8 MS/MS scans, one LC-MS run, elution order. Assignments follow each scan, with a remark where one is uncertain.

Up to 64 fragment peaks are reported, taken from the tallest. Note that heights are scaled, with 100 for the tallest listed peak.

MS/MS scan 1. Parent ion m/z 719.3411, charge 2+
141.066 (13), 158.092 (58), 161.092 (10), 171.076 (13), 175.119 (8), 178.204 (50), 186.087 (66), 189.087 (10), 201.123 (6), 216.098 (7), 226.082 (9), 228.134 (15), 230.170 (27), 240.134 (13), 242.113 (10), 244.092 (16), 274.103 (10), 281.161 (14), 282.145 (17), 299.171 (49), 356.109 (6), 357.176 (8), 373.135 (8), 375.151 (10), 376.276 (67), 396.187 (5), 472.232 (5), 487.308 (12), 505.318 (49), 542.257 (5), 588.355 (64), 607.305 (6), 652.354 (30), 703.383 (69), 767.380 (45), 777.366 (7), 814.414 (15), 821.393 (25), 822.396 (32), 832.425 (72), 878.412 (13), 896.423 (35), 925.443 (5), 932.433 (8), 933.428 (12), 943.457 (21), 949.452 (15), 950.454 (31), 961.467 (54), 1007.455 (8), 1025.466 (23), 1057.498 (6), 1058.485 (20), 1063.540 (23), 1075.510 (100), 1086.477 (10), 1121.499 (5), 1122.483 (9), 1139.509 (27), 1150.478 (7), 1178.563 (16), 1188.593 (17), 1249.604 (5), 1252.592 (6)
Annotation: 376.276 (y1) | 505.318 (y2) | 652.354 (y3) | 767.380 (y4) | 896.423 (y5) | 1025.466 (y6) | 1139.509 (y7) | 1252.592 (y8) | 186.087 (b2) | 299.171 (b3) | 542.257 (b5) | 487.308 (y2-H2O) | 588.355 (y3-CH4SO) | 703.383 (y4-CH4SO) | 832.425 (y5-CH4SO) | 878.412 (y5-H2O) | 961.467 (y6-CH4SO) | 1007.455 (y6-H2O) | 1075.510 (y7-CH4SO) | 1121.499 (y7-H2O) | 1122.483 (y7-NH3) | 1188.593 (y8-CH4SO) | 281.161 (b3-H2O) | 282.145 (b3-NH3) | 396.187 (b4-NH3) | 158.092 (a2) | 357.176 (internal LNE) | 373.135 (internal NEE) | 230.170 (intact tag)
Sequence: NALNEEDM[+15.9949]EK[+229.1629] - 0.99
Explained intensity: 67%; Bond coverage: 8 of 9; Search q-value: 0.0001

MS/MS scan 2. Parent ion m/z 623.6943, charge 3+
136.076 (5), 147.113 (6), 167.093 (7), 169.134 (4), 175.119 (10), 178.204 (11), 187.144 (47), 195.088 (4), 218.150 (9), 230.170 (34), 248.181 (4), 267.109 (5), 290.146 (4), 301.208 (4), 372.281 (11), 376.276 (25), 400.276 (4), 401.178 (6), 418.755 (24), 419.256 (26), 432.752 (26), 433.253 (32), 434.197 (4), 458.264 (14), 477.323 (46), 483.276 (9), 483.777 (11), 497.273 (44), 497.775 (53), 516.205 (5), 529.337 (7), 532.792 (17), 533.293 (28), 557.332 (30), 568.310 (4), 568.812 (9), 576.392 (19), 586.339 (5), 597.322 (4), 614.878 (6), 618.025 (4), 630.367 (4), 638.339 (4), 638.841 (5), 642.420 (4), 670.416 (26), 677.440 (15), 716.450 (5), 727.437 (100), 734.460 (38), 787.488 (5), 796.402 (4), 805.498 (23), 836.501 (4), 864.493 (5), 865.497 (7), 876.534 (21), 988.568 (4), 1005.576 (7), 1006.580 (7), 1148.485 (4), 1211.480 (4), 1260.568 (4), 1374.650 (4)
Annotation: 376.276 (y1) | 477.323 (y2) | 576.392 (y3) | 677.440 (y4) | 734.460 (y5) | 805.498 (y6) | 876.534 (y7) | 1005.576 (y8) | 458.264 (b2) | 557.332 (b3) | 670.416 (b4) | 727.437 (b5) | 864.493 (b6) | 432.752 (b6++) | 497.273 (b7++) | 532.792 (b8++) | 568.310 (b9++) | 716.450 (y5-H2O) | 787.488 (y6-H2O) | 638.339 (b11-H2O++) | 529.337 (a3) | 642.420 (a4) | 836.501 (a6) | 167.093 (internal GH-CO) | 195.088 (internal GH) | 267.109 (internal HE) | 230.170 (intact tag) | 497.775 (b7++ isotope) | 638.841 (b11-H2O++ isotope) | 1006.580 (y8 isotope)
Sequence: [+229.1629]-PMVLGHEAAGTVTK[+229.1629] - 0.99
Explained intensity: 65%; Bond coverage: 12 of 13; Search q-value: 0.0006

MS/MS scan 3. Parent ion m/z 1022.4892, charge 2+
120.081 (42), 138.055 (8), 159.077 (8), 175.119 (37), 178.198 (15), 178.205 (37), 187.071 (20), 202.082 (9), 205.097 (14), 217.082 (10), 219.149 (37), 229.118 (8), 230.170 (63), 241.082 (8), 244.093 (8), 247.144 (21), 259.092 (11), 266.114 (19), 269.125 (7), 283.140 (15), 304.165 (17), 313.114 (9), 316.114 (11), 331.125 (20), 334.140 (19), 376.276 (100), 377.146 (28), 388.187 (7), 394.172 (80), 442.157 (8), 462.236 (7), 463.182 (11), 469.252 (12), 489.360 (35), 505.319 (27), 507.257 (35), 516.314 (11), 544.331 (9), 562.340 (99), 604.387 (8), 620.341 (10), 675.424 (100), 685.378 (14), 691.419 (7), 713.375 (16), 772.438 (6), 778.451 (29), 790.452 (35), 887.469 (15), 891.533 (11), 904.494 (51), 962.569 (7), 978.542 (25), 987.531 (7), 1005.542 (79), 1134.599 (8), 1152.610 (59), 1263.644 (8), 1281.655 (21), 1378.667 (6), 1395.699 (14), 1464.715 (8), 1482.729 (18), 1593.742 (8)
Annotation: 376.276 (y1) | 505.319 (y2) | 562.340 (y3) | 675.424 (y4) | 790.452 (y5) | 904.494 (y6) | 1005.542 (y7) | 1152.610 (y8) | 1281.655 (y9) | 1395.699 (y10) | 1482.729 (y11) | 247.144 (b2) | 304.165 (b3) | 544.331 (y3-H2O) | 772.438 (y5-H2O) | 887.469 (y6-NH3) | 987.531 (y7-H2O) | 1134.599 (y8-H2O) | 1263.644 (y9-H2O) | 1378.667 (y10-NH3) | 1464.715 (y11-H2O) | 219.149 (a2) | 159.077 (internal GE-CO) | 187.071 (internal GE) | 202.082 (internal SN) | 205.097 (internal FG) | 217.082 (internal ES) | 229.118 (internal DL) | 241.082 (internal EE-H2O) | 244.093 (internal NE) | 259.092 (internal EE) | 313.114 (internal ESN-H2O) | 316.114 (internal GEE) | 331.125 (internal ESN) | 334.140 (internal FGE) | 463.182 (internal FGEE) | 120.081 (imm(F)) | 230.170 (intact tag)
Sequence: VFGEESNEFTNDLGEK[+229.1629] - 0.99
Explained intensity: 67%; Bond coverage: 13 of 15; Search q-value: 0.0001

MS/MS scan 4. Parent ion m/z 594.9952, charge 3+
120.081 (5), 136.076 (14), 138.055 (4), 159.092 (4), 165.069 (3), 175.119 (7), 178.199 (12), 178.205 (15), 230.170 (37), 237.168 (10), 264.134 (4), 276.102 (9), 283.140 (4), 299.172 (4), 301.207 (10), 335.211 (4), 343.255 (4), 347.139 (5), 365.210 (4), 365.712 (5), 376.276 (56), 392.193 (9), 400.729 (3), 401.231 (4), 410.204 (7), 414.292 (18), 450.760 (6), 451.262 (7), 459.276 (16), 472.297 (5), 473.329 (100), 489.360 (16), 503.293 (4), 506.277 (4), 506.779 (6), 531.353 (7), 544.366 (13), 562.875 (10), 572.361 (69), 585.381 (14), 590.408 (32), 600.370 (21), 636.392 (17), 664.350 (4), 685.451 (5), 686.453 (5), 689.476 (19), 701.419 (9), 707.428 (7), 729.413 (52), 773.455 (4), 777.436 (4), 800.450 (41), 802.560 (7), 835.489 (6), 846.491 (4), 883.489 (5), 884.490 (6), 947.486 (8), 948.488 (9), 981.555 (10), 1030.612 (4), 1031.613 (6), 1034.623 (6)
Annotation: 376.276 (y1) | 473.329 (y2) | 237.168 (y2++) | 636.392 (y3) | 707.428 (y4) | 835.489 (y5) | 301.207 (b1) | 414.292 (b2) | 600.370 (b3) | 729.413 (b4) | 800.450 (b5) | 947.486 (b6) | 883.489 (b6-CH4SO) | 701.419 (a4) | 276.102 (internal M[+15.9949]Q) | 347.139 (internal AM[+15.9949]Q) | 136.076 (imm(Y)) | 159.092 (imm(W)) | 230.170 (intact tag) | 884.490 (b6-CH4SO isotope) | 948.488 (b6 isotope)
Sequence: [+229.1629]-ALWEAM[+15.9949]QAYPK[+229.1629] selected as M+1 - 0.99
Explained intensity: 54%; Bond coverage: 10 of 10; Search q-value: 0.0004

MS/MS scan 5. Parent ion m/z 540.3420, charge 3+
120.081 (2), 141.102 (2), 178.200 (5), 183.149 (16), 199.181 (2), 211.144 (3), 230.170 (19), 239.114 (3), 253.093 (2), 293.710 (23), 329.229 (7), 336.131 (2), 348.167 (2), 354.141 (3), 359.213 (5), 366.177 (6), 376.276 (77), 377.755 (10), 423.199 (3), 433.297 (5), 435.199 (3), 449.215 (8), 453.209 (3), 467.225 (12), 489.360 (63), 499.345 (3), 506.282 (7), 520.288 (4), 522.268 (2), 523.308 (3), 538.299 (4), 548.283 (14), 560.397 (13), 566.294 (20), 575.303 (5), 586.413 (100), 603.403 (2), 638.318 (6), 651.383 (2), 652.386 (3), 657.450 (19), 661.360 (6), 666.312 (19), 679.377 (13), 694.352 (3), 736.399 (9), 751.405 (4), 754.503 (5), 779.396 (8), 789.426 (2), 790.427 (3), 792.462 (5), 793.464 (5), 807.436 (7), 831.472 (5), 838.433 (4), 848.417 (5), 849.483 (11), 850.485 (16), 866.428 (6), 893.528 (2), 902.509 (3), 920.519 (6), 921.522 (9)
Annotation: 376.276 (y1) | 489.360 (y2) | 586.413 (y3) | 293.710 (y3++) | 366.177 (b3) | 467.225 (b4) | 566.294 (b5) | 679.377 (b6) | 792.462 (b7) | 849.483 (b8) | 920.519 (b9) | 348.167 (b3-H2O) | 449.215 (b4-H2O) | 548.283 (b5-H2O) | 831.472 (b8-H2O) | 902.509 (b9-H2O) | 538.299 (a5) | 651.383 (a6) | 183.149 (internal LP-CO) | 211.144 (internal LP) | 239.114 (internal HT) | 253.093 (internal DH) | 336.131 (internal DHT-H2O) | 354.141 (internal DHT) | 453.209 (internal DHTV) | 230.170 (intact tag)
Sequence: IDHTVLLGALPLK[+229.1629] - 0.99
Explained intensity: 66%; Bond coverage: 10 of 12; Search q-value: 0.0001

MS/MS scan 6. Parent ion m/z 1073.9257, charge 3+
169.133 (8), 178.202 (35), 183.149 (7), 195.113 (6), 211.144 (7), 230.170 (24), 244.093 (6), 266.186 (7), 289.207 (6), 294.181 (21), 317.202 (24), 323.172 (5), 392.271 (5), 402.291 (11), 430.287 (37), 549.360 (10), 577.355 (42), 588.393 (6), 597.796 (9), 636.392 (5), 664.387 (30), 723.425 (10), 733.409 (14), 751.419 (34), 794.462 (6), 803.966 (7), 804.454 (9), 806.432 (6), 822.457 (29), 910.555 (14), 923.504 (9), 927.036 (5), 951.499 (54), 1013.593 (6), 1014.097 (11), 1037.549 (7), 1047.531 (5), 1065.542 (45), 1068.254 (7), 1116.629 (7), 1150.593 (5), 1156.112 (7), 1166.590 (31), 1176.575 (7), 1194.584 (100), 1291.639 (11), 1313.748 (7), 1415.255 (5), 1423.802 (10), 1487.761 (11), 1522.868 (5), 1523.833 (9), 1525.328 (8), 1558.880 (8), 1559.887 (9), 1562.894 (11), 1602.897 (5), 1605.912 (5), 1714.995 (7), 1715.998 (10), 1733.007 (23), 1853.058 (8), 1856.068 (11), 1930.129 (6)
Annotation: 588.393 (y3) | 910.555 (y6) | 1423.802 (y10) | 1522.868 (y11) | 1733.007 (y13) | 1013.593 (y16++) | 317.202 (b1) | 430.287 (b2) | 577.355 (b3) | 664.387 (b4) | 751.419 (b5) | 822.457 (b6) | 951.499 (b7) | 1065.542 (b8) | 1194.584 (b9) | 1291.639 (b10) | 1487.761 (b12) | 733.409 (b5-H2O) | 1047.531 (b8-H2O) | 1176.575 (b9-H2O) | 289.207 (a1) | 402.291 (a2) | 549.360 (a3) | 636.392 (a4) | 723.425 (a5) | 794.462 (a6) | 923.504 (a7) | 1037.549 (a8) | 1166.590 (a9) | 1068.254 (parent-NH3+++) | 183.149 (internal PL-CO) | 195.113 (internal PP) | 211.144 (internal PL) | 244.093 (internal EN) | 294.181 (internal PPV) | 323.172 (internal PPQ) | 230.170 (intact tag) | 1014.097 (y16++ isotope)
Sequence: [+229.1629]-SLFSSAENEPPVPLVGNWRPPQP[+15.9949]VK[+229.1629] - 0.70

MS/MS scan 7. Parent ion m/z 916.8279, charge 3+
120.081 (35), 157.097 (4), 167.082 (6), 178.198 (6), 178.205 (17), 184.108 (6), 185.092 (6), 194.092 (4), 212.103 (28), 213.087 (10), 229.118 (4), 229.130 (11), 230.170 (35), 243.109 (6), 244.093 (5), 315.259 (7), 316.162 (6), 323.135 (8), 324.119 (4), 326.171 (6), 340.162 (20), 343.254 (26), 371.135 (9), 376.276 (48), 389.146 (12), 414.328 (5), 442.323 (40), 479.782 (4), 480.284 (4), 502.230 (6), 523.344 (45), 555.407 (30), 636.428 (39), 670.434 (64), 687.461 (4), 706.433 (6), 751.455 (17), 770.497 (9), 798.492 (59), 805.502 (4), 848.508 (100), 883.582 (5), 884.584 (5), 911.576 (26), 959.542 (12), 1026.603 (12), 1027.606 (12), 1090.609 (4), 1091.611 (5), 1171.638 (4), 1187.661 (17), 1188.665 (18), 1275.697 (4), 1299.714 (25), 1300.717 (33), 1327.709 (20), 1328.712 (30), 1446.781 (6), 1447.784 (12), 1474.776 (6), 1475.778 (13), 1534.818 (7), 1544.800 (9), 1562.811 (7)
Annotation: 376.276 (y1) | 523.344 (y2) | 636.428 (y3) | 751.455 (y4) | 848.508 (y5) | 1090.609 (y7) | 1187.661 (y8) | 343.254 (b1) | 442.323 (b2) | 555.407 (b3) | 670.434 (b4) | 798.492 (b5) | 911.576 (b6) | 1026.603 (b7) | 1327.709 (b10) | 1474.776 (b11) | 959.542 (y6-NH3) | 479.782 (y6-H2O++) | 315.259 (a1) | 414.328 (a2) | 770.497 (a5) | 883.582 (a6) | 1299.714 (a10) | 1446.781 (a11) | 157.097 (internal SP-CO) | 167.082 (internal SP-H2O) | 184.108 (internal PN-CO) | 185.092 (internal SP) | 212.103 (internal PN) | 213.087 (internal PD) | 229.118 (internal ID) | 243.109 (internal NQ) | 244.093 (internal DQ) | 326.171 (internal PDL) | 340.162 (internal PNQ) | 120.081 (imm(F)) | 230.170 (intact tag) | 480.284 (y6-H2O++ isotope) | 884.584 (a6 isotope) | 1027.606 (b7 isotope) | 1091.611 (y7 isotope) | 1188.665 (y8 isotope) | 1300.717 (a10 isotope) | 1328.712 (b10 isotope)
Sequence: [+229.1629]-LVIDQIDN[-17.0265]GFFSPNQPDLFK[+229.1629] - 0.70

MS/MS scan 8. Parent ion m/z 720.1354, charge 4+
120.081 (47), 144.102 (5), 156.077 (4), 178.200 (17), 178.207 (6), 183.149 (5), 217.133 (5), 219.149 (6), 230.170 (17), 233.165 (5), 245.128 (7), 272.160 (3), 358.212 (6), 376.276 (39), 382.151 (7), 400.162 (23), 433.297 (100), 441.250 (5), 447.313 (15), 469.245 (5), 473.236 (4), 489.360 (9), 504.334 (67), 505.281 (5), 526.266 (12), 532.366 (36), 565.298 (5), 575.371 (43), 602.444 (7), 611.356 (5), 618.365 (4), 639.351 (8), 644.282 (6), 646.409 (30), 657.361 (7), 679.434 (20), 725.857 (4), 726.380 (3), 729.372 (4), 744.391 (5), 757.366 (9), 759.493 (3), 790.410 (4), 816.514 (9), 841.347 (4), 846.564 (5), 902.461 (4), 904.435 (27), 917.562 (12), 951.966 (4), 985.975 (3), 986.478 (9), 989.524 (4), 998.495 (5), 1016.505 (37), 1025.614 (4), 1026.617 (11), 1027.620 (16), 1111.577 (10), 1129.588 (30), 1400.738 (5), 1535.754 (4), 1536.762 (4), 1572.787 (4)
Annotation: 376.276 (y1) | 433.297 (y2) | 532.366 (y3) | 679.434 (y4) | 400.162 (b3) | 644.282 (b5) | 757.366 (b6) | 904.435 (b7) | 1535.754 (b12) | 382.151 (b3-H2O) | 985.975 (b16-H2O++) | 729.372 (a6) | 217.133 (internal PF-CO) | 245.128 (internal PF) | 358.212 (internal PFL) | 505.281 (internal PFLF) | 618.365 (internal PFLFI) | 120.081 (imm(F)) | 230.170 (intact tag) | 1536.762 (b12 isotope)
Sequence: FDHPFLFIIFEEHTQSPIFVGK[+229.1629] - 0.45 or FDHPFLFIIFEEHTQSPLFVGK[+229.1629] - 0.45

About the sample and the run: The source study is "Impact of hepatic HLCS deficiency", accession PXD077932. Organism of origin: Mus musculus. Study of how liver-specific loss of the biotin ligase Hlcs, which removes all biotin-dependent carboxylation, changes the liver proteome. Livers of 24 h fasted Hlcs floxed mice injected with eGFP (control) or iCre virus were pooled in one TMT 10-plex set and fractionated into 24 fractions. The sample: run type: fraction series; material: liver; genotype: Hlcs floxed; time: 24 h fasted; tmt mix: eGFP-injected control and iCre-injected Hlcs liver knockout; fraction: 10. The digesting enzyme was trypsin. Fragmentation was carried out by HCD, with Orbitrap Fusion Lumos as the instrument.